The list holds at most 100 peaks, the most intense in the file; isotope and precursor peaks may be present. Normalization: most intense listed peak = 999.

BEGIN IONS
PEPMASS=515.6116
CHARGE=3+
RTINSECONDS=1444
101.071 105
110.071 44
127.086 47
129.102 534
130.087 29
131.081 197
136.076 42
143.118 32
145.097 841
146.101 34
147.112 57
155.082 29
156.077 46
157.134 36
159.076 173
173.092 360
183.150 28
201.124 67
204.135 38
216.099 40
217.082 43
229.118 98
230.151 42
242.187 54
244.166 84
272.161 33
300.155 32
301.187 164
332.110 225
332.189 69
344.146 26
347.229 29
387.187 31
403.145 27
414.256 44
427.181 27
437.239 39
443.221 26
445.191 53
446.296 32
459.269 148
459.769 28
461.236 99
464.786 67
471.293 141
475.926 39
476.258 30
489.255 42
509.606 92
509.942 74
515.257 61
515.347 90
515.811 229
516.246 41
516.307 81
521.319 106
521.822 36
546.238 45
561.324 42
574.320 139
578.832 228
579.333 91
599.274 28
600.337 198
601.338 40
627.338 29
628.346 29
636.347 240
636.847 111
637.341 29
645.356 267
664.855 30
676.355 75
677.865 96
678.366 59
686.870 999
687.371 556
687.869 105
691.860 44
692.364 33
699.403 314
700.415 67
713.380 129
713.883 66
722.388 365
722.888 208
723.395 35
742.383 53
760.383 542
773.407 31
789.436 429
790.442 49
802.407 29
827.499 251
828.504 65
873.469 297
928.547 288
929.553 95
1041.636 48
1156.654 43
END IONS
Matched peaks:
147.11  y1
244.17  y2
301.19  y3
471.29  y5
600.34  y6
699.40  y7
827.50  y8
414.26  y8++
928.55  y9
1041.64  y10
521.32  y10++
1156.65  y11
578.83  y11++
636.35  y12++
686.87  y13++
722.39  y14++
173.09  b2
129.10  y1-H2O
130.09  y1-NH3
627.34  y12-H2O++
677.87  y13-H2O++
713.38  y14-H2O++
155.08  b2-H2O
599.27  b6-H2O
145.10  a2
509.61  precursor-H2O+++
201.12  internal DL-CO
217.08  internal TD
229.12  internal DL
230.15  internal TK
300.16  internal EGI
332.11  internal TDD
344.15  internal DDL
403.15  internal ATDD
445.19  internal TDDL
146.10  a2 isotope
509.94  precursor-H2O+++ isotope
521.82  y10++ isotope
579.33  y11++ isotope
601.34  y6 isotope
636.85  y12++ isotope
678.37  y13-H2O++ isotope
687.37  y13++ isotope
687.87  y13++ 2nd isotope
713.88  y14-H2O++ isotope
722.89  y14++ isotope
723.40  y14++ 2nd isotope
828.50  y8 isotope
929.55  y9 isotope
Leading candidate: TATDDLTKVEGIGPK (confident, 99%)
Mods: none; Elemental formula: C66H113N17O25; Monoisotopic mass: 1543.8094 Da; Bonds covered: 13 of 14; Species: Cellulophaga lytica

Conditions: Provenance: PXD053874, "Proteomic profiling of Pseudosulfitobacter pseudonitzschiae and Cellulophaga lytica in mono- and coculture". Species in the dataset: Cellulophaga lytica and Pseudosulfitobacter pseudonitzschiae. Conditions of this sample: material: cells from agar colonies; medium: RMAR agar (1.2% agar). Proteolysis: trypsin. These are HCD spectra acquired on Orbitrap Exploris 480.